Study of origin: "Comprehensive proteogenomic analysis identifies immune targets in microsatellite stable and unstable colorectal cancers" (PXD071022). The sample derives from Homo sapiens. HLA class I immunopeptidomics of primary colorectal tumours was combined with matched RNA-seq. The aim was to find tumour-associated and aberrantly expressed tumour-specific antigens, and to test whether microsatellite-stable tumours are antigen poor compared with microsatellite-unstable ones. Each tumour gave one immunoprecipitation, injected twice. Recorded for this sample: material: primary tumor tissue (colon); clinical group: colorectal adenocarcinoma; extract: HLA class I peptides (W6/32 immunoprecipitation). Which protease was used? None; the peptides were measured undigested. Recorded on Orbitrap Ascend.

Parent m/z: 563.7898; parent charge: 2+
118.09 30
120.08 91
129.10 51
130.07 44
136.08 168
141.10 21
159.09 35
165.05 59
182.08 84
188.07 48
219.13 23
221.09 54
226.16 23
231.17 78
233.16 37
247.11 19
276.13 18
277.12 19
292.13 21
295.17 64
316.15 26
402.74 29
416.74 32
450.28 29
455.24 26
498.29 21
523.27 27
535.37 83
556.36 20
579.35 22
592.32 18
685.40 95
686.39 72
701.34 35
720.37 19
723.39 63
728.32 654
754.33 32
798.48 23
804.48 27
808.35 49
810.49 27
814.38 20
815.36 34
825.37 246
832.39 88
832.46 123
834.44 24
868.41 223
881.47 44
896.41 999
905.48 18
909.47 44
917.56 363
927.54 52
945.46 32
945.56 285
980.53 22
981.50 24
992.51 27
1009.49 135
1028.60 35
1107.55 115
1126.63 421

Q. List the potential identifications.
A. YRYMNPAIV
Probability: 99%
Alternative assignments: none

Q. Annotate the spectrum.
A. y1 = 118.09, Y immonium = 136.08, y2 = 231.17, a3 = 455.24, b5 = 728.32, b6-NH3 = 808.35, b6 = 825.37, a7 = 868.41, b7 = 896.41, a8 = 981.50, b8 = 1009.49

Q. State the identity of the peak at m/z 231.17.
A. m/z 231.17 is assigned as y2, that is, the last 2 residues (IV), charge 1+.